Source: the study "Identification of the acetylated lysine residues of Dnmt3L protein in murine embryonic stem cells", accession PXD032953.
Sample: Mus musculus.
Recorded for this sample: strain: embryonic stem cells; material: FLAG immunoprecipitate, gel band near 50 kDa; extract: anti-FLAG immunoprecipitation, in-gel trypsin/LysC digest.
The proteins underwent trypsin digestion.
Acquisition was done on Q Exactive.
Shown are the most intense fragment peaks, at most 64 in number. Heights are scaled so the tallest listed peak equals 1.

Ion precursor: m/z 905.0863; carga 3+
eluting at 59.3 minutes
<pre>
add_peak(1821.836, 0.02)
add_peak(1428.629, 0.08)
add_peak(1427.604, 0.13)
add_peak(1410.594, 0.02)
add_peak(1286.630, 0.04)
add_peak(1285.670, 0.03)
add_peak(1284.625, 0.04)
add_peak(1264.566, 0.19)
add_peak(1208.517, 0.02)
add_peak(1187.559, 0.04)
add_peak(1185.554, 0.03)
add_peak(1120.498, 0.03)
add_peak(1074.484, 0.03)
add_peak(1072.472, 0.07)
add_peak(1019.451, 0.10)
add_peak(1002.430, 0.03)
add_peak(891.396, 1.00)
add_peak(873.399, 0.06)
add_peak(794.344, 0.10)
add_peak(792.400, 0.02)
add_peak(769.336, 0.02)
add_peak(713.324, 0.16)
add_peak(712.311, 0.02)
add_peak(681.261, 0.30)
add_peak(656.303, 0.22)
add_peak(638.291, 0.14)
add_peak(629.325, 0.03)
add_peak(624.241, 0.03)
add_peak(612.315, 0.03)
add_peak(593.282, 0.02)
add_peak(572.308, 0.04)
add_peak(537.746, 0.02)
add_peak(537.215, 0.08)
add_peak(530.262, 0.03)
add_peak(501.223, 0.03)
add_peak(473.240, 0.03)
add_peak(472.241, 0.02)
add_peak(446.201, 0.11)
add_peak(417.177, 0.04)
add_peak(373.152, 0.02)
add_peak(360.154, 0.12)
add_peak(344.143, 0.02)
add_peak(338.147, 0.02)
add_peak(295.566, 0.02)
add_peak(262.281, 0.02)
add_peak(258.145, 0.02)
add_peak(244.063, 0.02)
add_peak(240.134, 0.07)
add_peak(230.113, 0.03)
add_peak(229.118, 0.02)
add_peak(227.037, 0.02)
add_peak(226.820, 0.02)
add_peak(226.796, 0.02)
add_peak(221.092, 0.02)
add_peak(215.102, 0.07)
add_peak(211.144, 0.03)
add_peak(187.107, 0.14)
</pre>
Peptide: DVEKWGPFDLVYGSTQPLGSSC(+57.02)DR
Posterior probability: 99%
Other contenders: none
Modifications: carbamidomethylation on C22 | Monoisotopic mass: 2712.2490 Da | Mass error: -4.4 ppm | Explained intensity: 73% | Backbone bonds with an ion: 14 of 23 | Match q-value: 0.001 | Order not shown by the fragments: D1-V2, W5-D9, G13-S14, S21-R24
Peak annotations:
  891.396 y8
  681.261 y6
  1264.566 y12
  187.107 a2
  1427.604 y13
  360.154 int. PFD
  446.201 y8^2+
  1019.451 y9
  794.344 y7
  537.215 y4
  215.102 b2
  240.134 int. EK-H2O
  873.399 y8-H2O
  1286.630 b11
  1187.559 b10
  417.177 int. GPFD
  572.308 int. PFDLV
  501.223 y9-H2O^2+
  624.241 y5
  473.240 int. PFDL
  1185.554 y21^2+
  1074.484 b9
  1002.430 y9-NH3
  211.144 int. PL
  230.113 int. TQ
  1120.498 y10
  344.143 b3
  258.145 int. EK
  229.118 int. VE
  472.241 b4
  537.746 b9^2+
  1410.594 y13-NH3
  221.092 int. YG